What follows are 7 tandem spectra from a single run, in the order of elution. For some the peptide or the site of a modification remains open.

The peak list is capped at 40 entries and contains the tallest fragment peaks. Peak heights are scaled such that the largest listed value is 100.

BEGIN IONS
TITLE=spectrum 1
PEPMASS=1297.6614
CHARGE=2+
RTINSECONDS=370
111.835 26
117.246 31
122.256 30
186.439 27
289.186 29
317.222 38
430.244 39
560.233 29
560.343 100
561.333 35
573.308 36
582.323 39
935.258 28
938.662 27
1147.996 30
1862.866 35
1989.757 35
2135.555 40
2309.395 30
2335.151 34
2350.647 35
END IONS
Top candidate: unidentified

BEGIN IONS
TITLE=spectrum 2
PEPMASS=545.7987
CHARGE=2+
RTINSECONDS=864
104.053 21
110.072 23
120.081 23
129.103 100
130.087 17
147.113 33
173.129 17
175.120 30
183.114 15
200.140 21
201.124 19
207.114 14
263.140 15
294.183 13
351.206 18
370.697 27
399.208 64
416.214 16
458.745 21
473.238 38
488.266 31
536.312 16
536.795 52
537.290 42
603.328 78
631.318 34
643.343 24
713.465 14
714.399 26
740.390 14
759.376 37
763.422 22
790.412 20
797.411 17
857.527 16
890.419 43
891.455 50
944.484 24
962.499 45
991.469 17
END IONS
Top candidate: RLFADHGFK
Estimated probability: 70%
Close rivals: another sequence or form, probability 30%
Ion assignments: 110.072 -> immonium H, 120.081 -> immonium F, 129.103 -> y1-H2O, 130.087 -> y1-NH3, 147.113 -> y1, 294.183 -> y2, 351.206 -> y3, 370.697 -> b6^2, 399.208 -> b7^2, 458.745 -> y8-H2O^2, 488.266 -> y4, 536.795 -> prec-H2O^2, 537.290 -> prec-NH3^2, 603.328 -> b5, 740.390 -> b6, 797.411 -> b7, 944.484 -> b8
Probably mixed in: VTMQNLNDR [z=2] - 175.120 -> y1, 201.124 -> b2, 631.318 -> y5, 759.376 -> y6, 890.419 -> y7, 991.469 -> y8

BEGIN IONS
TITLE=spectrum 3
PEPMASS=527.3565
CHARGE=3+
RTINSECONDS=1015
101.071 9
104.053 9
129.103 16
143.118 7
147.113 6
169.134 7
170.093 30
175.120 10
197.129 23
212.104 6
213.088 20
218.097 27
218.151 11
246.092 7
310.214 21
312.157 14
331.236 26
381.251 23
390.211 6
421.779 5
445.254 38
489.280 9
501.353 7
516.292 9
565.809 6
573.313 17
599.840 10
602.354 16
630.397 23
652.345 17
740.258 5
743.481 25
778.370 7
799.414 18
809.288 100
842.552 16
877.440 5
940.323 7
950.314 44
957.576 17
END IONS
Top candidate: no confident match

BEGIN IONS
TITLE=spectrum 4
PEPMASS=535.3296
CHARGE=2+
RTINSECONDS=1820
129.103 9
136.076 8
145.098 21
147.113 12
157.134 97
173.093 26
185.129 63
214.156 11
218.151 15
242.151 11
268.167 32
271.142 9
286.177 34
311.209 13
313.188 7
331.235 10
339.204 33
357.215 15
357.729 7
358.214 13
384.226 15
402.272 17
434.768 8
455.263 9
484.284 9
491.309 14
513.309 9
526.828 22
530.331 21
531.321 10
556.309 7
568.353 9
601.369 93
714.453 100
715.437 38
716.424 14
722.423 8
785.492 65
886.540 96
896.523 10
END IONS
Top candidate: QIIPGMAVLK
Estimated probability: 35%
Close rivals: LNLAQAQLAK, probability 5%; another sequence or form, probability 60%
More than one peptide fits the precursor and some of the fragments.
Ion assignments, assuming the first: 129.103 -> y1-H2O, 147.113 -> y1, 214.156 -> a2, 242.151 -> b2, 358.214 -> y7^2

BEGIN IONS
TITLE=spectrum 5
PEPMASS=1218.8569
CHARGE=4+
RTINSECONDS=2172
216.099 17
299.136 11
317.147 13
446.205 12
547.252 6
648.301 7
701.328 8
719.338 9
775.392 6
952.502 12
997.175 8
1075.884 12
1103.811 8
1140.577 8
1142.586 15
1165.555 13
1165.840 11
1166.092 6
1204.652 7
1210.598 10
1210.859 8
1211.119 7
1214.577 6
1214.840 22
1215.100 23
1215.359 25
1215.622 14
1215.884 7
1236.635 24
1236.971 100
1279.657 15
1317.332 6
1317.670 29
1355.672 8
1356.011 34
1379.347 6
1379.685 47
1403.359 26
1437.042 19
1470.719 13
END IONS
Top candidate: unknown

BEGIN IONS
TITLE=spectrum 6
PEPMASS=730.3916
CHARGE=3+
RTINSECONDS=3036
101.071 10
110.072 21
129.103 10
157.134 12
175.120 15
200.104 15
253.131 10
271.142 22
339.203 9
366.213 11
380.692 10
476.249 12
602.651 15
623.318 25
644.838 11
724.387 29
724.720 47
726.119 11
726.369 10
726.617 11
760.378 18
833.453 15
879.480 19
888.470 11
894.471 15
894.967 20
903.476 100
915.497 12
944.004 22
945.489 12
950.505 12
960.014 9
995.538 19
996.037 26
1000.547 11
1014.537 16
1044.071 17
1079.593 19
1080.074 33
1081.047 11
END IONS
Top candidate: no confident match

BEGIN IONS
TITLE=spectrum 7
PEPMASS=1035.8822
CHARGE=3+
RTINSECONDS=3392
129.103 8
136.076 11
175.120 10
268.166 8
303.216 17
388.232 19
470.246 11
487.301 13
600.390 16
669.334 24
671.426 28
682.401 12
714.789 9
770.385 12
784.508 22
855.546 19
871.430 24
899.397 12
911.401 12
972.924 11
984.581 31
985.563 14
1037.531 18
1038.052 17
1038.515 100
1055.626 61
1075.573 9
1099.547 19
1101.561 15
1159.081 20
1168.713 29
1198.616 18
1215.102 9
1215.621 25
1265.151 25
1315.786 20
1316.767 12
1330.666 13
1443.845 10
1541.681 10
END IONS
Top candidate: no peptide assigned

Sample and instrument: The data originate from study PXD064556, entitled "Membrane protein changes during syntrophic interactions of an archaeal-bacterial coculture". Species listed for the study: Nitratidesulfovibrio vulgaris str. Hildenborough and Methanococcus maripaludis S2. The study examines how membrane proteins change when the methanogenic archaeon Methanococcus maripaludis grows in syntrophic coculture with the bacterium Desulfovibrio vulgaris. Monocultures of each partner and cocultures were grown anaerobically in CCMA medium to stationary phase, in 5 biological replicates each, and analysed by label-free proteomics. The sample: material: whole cells; medium: CCMA medium, anaerobic, 37 °C; time: stationary phase. The protein sample was treated with trypsin for digestion. Measured on Orbitrap Exploris 480 (HCD).